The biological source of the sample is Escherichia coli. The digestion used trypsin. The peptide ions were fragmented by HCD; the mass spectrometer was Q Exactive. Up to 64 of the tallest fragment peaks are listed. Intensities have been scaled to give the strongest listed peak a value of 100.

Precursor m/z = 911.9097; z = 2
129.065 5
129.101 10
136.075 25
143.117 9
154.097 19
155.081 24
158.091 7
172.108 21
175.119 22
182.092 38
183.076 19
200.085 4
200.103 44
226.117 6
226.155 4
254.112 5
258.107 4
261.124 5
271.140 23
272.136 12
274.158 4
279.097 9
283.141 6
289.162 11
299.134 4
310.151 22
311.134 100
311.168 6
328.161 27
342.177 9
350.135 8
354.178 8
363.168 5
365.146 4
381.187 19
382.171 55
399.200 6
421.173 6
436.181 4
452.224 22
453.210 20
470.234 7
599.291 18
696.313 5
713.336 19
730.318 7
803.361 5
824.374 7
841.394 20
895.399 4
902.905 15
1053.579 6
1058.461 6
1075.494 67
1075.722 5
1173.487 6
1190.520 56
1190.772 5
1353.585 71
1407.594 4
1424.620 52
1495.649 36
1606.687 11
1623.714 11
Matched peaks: 175.119 [y1] | 289.162 [y2] | 452.224 [y3] | 599.291 [y4] | 713.336 [y5] | 841.394 [y6] | 1075.494 [y8] | 1190.520 [y9] | 1353.585 [y10] | 1424.620 [y11] | 1495.649 [y12] | 1623.714 [y13] | 200.103 [b2] | 328.161 [b3] | 399.200 [b4] | 470.234 [b5] | 158.091 [y1-NH3] | 272.136 [y2-NH3] | 696.313 [y5-NH3] | 824.374 [y6-NH3] | 895.399 [y7-NH3] | 1058.461 [y8-NH3] | 1173.487 [y9-NH3] | 1407.594 [y11-NH3] | 1606.687 [y13-NH3] | 803.361 [y13-H2O 2+] | 182.092 [b2-H2O] | 183.076 [b2-NH3] | 310.151 [b3-H2O] | 311.134 [b3-NH3] | 381.187 [b4-H2O] | 382.171 [b4-NH3] | 453.210 [b5-NH3] | 730.318 [b7-H2O] | 172.108 [a2] | 902.905 [precursor-H2O 2+] | 271.140 [internal AQA] | 279.097 [internal YD] | 342.177 [internal AQAA] | 350.135 [internal AYD] | 363.168 [internal YAQ] | 421.173 [internal AAYD] | 136.075 [imm(Y)]
Best candidate: QAQAAYDYAQNFYNR
Probability: 0.99
Modifications: none; Chemical formula: C81H111N23O26; Monoisotopic mass: 1821.8071 Da; Share of listed intensity explained: 86%; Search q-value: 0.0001; Species: Escherichia coli; Stretches of unproven order: Q1-A2, Y8-A9